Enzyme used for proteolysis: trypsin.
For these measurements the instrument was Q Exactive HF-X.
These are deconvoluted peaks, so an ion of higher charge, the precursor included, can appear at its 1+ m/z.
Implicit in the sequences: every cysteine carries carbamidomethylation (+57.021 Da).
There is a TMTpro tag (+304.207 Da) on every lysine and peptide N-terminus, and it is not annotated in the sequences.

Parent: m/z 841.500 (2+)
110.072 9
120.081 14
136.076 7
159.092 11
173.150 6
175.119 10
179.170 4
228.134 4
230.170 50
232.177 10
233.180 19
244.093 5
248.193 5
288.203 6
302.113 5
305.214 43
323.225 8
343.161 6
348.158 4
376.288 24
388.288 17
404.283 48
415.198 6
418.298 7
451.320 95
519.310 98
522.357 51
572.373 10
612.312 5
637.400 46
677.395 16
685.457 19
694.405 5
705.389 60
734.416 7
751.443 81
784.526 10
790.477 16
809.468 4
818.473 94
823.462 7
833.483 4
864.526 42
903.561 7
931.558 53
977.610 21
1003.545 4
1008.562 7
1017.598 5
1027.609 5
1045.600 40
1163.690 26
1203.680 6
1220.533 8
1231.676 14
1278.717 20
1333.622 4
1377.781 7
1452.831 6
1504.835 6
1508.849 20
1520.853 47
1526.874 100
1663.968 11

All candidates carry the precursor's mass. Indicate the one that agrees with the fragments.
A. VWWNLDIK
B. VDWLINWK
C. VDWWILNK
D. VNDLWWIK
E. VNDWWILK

B

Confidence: 0.99
Annotation: 451.320 y1; 637.400 y2; 751.443 y3; 864.526 y4; 977.610 y5; 1163.690 y6; 1278.717 y7; 404.283 b1; 519.310 b2; 705.389 b3; 818.473 b4; 931.558 b5; 1045.600 b6; 1231.676 b7; 734.416 y3-NH3; 376.288 a1; 677.395 a3; 790.477 a4; 903.561 a5; 1203.680 a7; 228.134 int. IN; 302.113 int. DW; 415.198 int. DWL; 159.092 imm(W); 305.214 whole tag